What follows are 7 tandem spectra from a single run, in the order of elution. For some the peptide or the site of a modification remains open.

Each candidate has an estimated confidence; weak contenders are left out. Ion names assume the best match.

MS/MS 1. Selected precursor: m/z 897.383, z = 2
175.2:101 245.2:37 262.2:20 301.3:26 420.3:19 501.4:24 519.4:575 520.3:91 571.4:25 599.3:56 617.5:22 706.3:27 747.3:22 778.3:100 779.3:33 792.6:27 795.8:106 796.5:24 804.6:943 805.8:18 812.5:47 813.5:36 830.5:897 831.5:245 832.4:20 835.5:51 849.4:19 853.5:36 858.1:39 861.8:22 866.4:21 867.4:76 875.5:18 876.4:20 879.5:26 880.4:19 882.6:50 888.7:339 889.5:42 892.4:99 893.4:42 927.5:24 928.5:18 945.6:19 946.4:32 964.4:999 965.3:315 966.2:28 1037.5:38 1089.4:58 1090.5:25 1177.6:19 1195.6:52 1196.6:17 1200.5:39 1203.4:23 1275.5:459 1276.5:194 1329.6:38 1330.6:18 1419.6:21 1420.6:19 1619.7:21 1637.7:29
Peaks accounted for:
175.2 → y_1 +R
262.2 → y_2 +S
519.4 → y_5 +GSI
830.5 → y_8 +PVD
945.6 → y_9 +D
1195.6 → y_11 +YS
747.3 → y_13^2 +FE(na)
804.6 → y_14^2 +N
301.3 → b_3 +ADN
599.3 → b_5 +FE(na)
849.4 → b_7 +YS
964.4 → b_8 +D
1275.5 → b_11 +PVD
1419.6 → b_13 +GS
1619.7 → b_15 +IS
245.2 → y_2-NH3
501.4 → y_5-H2O
617.5 → y_6-NH3
812.5 → y_8-H2O
927.5 → y_9-H2O
1177.6 → y_11-H2O
1329.6 → y_12-NH3
946.4 → b_8-H2O
795.8 → y_14-H2O^2 or y_14-NH3^2
888.7 → precursor-H2O^2
520.3 → y_5+i
831.5 → y_8+i
965.3 → b_8+i
1196.6 → y_11+i
1276.5 → b_11+i
1330.6 → y_12-NH3+i
1420.6 → b_13+i
Proposed peptide: ADNFEYSDPVDGSISR, carrying a sodium ion in place of a proton (+21.982 Da) at an undetermined site
Reliability: fairly confident, 90%
Source protein: Phosphoglucomutase-1 (PGM1, P36871) | Position in protein: 471-486

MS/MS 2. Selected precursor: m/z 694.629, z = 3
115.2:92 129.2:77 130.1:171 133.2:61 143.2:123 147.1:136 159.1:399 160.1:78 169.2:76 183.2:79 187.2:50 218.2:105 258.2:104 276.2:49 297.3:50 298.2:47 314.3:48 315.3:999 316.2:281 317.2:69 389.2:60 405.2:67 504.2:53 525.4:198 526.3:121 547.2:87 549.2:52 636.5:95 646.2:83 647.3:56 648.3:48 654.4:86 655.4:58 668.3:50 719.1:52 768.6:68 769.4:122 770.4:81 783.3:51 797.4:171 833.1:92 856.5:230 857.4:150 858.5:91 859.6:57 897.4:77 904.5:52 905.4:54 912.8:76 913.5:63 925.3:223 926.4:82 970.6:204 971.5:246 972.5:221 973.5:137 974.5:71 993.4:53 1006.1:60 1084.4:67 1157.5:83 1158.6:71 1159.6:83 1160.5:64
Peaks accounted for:
147.1 → y_1 +K
218.2 → y_2 +A
315.3 → y_3 +P
525.4 → y_5 +PI
654.4 → y_6 +E
769.4 → y_7 +D
856.5 → y_8 +S
971.5 → y_9 +D
1157.5 → y_10 +W
719.1 → y_12^2 +E(na)Q
768.6 → y_13^2 +V
833.1 → y_14^2 +E
970.6 → y_16^2 +DC(cam)
1006.1 → y_17^2 +A
143.2 → b_2 +AA
258.2 → b_3 +D
547.2 → b_5 +C(cam)E
646.2 → b_6 +V
797.4 → b_7 +E(na)
925.3 → b_8 +Q
129.2 → y_1-H2O
130.1 → y_1-NH3
297.3 → y_3-H2O
636.5 → y_6-H2O
115.2 → a_2
897.4 → a_8
159.1 → imm W
857.4 → y_8+i
926.4 → b_8+i
1158.6 → y_10+i
Proposed peptide: AADC(cam)EVEQWDSDEPIPAK + a sodium ion in place of a proton (+21.982 Da) (site open)
Reliability: fairly confident, 90%
Source protein: Glyoxylate reductase/hydroxypyruvate reductase (GRHPR, Q9UBQ7) | Position in protein: 26-43

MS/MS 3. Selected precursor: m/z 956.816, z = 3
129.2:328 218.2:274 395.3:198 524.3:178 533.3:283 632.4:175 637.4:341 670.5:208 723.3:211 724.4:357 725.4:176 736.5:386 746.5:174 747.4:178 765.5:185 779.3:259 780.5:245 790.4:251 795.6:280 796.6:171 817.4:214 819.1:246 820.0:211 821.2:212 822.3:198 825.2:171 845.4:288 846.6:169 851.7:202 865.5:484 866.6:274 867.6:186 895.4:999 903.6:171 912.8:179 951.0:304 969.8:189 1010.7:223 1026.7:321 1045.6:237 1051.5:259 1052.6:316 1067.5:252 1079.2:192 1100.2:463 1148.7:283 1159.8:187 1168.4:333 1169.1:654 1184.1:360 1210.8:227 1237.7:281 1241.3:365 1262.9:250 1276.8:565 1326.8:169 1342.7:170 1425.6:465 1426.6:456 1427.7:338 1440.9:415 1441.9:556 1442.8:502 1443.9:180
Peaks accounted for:
218.2 → y_2 +AK
1067.5 → y_10
723.3 → y_13^2 +SQY
969.8 → y_18^2
1026.7 → y_19^2 +L
1100.2 → y_20^2 +F
1168.4 → y_21^2 +H
825.2 → y_22^3 +H
895.4 → y_24^3 +PI
533.3 → b_5
670.5 → b_6 +H
817.4 → b_7 +F
1051.5 → b_19^2
1184.1 → b_21^2 +D(na)E
1241.3 → b_22^2 +N
851.7 → b_23^3 +A
129.2 → y_1-H2O
1276.8 → b_12 or b_23^2
951.0 → precursor-H2O^3
Proposed peptide: GKPIHHFLGTSTFSQYTVVDENAVAK, carrying a sodium ion in place of a proton (+21.982 Da) at an undetermined site
Reliability: fairly confident, 90%
Source protein: All-trans-retinol dehydrogenase [NAD(+)] ADH1B (ADH1B, P00325) | Position in protein: 135-160

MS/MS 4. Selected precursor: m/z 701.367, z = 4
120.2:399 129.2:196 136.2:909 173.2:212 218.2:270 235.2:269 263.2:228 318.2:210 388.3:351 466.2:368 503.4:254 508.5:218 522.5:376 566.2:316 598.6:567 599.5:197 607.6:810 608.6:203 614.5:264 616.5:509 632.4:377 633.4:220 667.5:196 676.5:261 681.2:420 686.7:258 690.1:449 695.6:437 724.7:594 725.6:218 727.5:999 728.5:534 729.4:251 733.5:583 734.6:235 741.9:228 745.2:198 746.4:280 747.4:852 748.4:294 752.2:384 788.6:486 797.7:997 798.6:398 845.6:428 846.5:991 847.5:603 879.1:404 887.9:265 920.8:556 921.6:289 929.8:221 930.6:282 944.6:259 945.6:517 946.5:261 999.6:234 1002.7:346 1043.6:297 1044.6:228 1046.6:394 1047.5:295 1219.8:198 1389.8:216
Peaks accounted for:
218.2 → y_2 +AK
388.3 → y_4 +AV
503.4 → y_5 +N(deam)
632.4 → y_6 +E
747.4 → y_7 +D
846.5 → y_8 +V
945.6 → y_9 +V
1046.6 → y_10 +T
930.6 → b_8
466.2 → b_8^2
1043.6 → b_9 +I
522.5 → b_9^2
566.2 → b_10^2 +S
616.5 → b_11^2 +T
690.1 → b_12^2 +F
733.5 → b_13^2 +S
797.7 → b_14^2 +Q
879.1 → b_15^2 +Y
929.8 → b_16^2 +T
129.2 → y_1-H2O
788.6 → b_14-H2O^2
724.7 → b_19^3 or b_13-H2O^2
120.2 → imm F
136.2 → imm Y
748.4 → y_7+i
847.5 → y_8+i
946.5 → y_9+i
1044.6 → b_9+i
1047.5 → y_10+i
Proposed peptide: KPIHHFLGISTFSQYTVVDEN(deam)AVAK
Reliability: confident, 98%
Theoretical neutral mass: 2801.4388 Da | Source protein: Alcohol dehydrogenase 1A (ADH1A, P07327) | Position in protein: 136-160 | Order not shown by the fragments: K1-G8, A22-V23, A24-K25

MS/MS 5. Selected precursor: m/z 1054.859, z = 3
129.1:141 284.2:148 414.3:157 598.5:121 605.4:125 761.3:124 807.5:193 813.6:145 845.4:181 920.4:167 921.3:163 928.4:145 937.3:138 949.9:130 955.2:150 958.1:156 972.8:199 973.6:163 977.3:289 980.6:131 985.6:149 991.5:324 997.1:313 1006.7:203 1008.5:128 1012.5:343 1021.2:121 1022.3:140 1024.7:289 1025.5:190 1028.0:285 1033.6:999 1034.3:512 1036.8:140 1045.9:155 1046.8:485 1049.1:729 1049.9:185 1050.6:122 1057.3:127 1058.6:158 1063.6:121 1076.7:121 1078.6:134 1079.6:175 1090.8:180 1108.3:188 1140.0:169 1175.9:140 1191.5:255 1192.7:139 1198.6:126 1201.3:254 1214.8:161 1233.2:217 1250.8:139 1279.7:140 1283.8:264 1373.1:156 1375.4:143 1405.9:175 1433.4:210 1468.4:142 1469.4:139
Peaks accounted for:
284.2 → y_2 +HK
605.4 → y_5 +LHA
807.5 → y_7 +SD
920.4 → y_8 +L
991.5 → y_9 +A
1078.6 → y_10 +S
1090.8 → y_20^2
1140.0 → y_21^2 +V
1175.9 → y_22^2 +A
1375.4 → y_26^2
1468.4 → y_28^2 +AD
1012.5 → y_29^3 +V
414.3 → b_4
598.5 → b_6 +AL
1405.9 → b_14
845.4 → b_16^2 +D(na)M(ox)
1279.7 → b_25^2
129.1 → y_1-H2O
1034.3 → b_20-H2O^2
1191.5 → y_11 or b_12
1049.1 → precursor-H2O^3
Proposed peptide: KVADALTNAVAHVDDM(ox)PNALSALSDLHAHK, carrying a sodium ion in place of a proton (+21.982 Da) at an undetermined site
Reliability: fairly confident, 90%
Source protein: Hemoglobin subunit alpha (HBA1, P69905) | Position in protein: 62-91

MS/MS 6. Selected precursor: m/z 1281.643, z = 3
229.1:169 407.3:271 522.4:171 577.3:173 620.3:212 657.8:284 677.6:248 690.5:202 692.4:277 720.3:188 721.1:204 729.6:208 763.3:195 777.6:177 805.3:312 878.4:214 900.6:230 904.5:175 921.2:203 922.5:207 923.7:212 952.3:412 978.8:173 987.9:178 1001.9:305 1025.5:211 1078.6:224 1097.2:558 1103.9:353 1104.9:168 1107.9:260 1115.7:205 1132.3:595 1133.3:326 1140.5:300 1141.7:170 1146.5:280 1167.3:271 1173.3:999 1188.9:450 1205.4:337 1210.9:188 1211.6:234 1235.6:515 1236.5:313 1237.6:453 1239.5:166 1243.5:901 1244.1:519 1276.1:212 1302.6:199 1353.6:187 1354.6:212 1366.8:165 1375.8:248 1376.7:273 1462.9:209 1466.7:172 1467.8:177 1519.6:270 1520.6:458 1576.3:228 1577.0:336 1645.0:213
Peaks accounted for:
407.3 → y_3 +LFK
522.4 → y_4 +D
763.3 → y_6 +QI
900.6 → y_7 +H
921.2 → y_15^2
1103.9 → y_19^2
1132.3 → y_20^2 +G
1188.9 → y_21^2 +I
1302.6 → y_23^2 +NI
1376.7 → y_24^2 +F
1519.6 → y_27^2 +DAT
1576.3 → y_28^2 +I
1645.0 → y_29^2 +H
1097.2 → y_29^3
1173.3 → y_31^3 +PM
1243.5 → y_33^3 +PN
692.4 → b_6
805.3 → b_7 +I
1239.5 → b_11
620.3 → b_11^2
1353.6 → b_12 +N
677.6 → b_12^2
1466.7 → b_13 +I
952.3 → b_18^2
1001.9 → b_19^2 +V
1146.5 → b_31^3
1467.8 → b_13+i
Proposed peptide: DPNPMHIDATFNIIGPGIVLSN(deam)PDRPC(cam)HQIDLFK
Reliability: doubtful, 30%
Not ruled out: DPNPMHIDATFNIIGPGIVLSNPDRPC(cam)HQIDLFK at M+1 (doubtful, 30%); DPNPMHIDATFN(deam)IIGPGIVLSNPDRPC(cam)HQIDLFK (doubtful, 5%)

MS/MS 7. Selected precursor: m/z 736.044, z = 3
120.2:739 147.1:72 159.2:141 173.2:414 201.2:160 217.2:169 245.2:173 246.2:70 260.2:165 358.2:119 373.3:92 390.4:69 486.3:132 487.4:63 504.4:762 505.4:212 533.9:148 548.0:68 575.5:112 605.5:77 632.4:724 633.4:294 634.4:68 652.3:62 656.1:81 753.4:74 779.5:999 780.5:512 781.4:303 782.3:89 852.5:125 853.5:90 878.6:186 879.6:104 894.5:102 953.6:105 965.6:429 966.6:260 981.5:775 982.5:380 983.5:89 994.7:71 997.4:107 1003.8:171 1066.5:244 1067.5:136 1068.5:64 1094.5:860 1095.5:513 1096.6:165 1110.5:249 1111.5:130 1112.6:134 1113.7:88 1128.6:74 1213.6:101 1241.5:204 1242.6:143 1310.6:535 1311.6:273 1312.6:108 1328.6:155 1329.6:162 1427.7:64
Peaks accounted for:
147.1 → y_1 +K
260.2 → y_2 +L
504.4 → y_4 +PF
575.5 → y_5 +A
632.4 → y_6 +G
779.5 → y_7 +F
878.6 → y_8 +V
965.6 → y_9 +S
1112.6 → y_10 +F
1003.8 → y_18^2
201.2 → b_2 +TV
486.3 → b_5 +IGD
981.5 → b_9
1094.5 → b_10 +L
1241.5 → b_11 +F
1328.6 → b_12 +S
1427.7 → b_13 +V
994.7 → y_18-H2O^2
656.1 → b_12-H2O^2
173.2 → a_2
652.3 → a_6
120.2 → imm F
505.4 → y_4+i
633.4 → y_6+i
780.5 → y_7+i
879.6 → y_8+i
966.6 → y_9+i
982.5 → b_9+i
1095.5 → b_10+i
1113.7 → y_10+i
1242.6 → b_11+i
1329.6 → b_12+i
Proposed peptide: TVIGDH(cam)GDELFSVFGAPFLK
Reliability: tentative, 55%
Not ruled out: TVIGDHGD(cam)ELFSVFGAPFLK (doubtful, 10%); TVIGD(cam)HGDELFSVFGAPFLK (doubtful, 5%)

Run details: Organism: Homo sapiens. Proteomic profiling of tumor and paired non-tumor liver tissues from patients with early-stage hepatocellular carcinoma, used to define proteomic subtypes with different clinical outcomes and candidate therapeutic targets. Each sample was pre-fractionated and analysed label-free. Tissue lysed in T-PER, FASP tryptic digestion, high-pH reversed-phase tip fractionation into 6 fractions; nanoLC (C18, 78 min gradient) on Orbitrap Fusion, label-free DDA with HCD and ion-trap MS2. The sample was digested using trypsin. MS2 spectra: HCD, acquired on Orbitrap Fusion. Fragments were measured at unit resolution, so match them within 0.5 m/z.